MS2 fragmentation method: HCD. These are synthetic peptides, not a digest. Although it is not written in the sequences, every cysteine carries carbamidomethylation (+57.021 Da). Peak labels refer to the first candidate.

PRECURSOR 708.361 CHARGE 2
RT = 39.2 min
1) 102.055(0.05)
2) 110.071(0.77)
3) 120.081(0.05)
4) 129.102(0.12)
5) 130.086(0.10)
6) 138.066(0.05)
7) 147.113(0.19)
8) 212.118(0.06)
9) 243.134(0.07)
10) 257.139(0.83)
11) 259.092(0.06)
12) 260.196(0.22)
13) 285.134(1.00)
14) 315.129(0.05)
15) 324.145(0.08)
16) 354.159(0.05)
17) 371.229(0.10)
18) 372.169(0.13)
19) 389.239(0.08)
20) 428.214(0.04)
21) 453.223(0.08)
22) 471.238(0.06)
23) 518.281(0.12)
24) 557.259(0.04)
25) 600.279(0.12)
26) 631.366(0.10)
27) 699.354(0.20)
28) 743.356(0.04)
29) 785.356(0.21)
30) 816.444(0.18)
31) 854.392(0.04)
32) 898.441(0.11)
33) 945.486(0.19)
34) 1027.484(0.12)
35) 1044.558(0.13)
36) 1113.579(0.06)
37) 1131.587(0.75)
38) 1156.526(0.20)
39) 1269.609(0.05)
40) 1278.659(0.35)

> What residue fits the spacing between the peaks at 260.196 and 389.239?
It works out to 129.043, which fits glutamate (E) (residue mass 129.043).

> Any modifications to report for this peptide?
No, none.

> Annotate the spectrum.
147.113 → y1+ +K
260.196 → y2+ +L
389.239 → y3+ +E
518.281 → y4+ +E
631.366 → y5+ +L
816.444 → y7+ +GQ
945.486 → y8+ +E
1044.558 → y9+ +V
1131.587 → y10+ +S
1278.659 → y11+ +F
285.134 → b2+ +HF
372.169 → b3+ +S
471.238 → b4+ +V
600.279 → b5+ +E
785.356 → b7+ +GQ
898.441 → b8+ +L
1027.484 → b9+ +E
1156.526 → b10+ +E
1269.609 → b11+ +L
129.102 → y1-H2O+
130.086 → y1-NH3+
371.229 → y3-H2O+
1113.579 → y10-H2O+
354.159 → b3-H2O+
453.223 → b4-H2O+
257.139 → a2+
699.354 → parent-H2O++
243.134 → internal LE
259.092 → internal EE
315.129 → internal EGQ
428.214 → internal EGQL
102.055 → E immonium
110.071 → H immonium
120.081 → F immonium

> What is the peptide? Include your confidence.
HFSVEGQLEELK - 99%

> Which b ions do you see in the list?
b2, b3, b4, b5, b7, b8, b9, b10 and b11.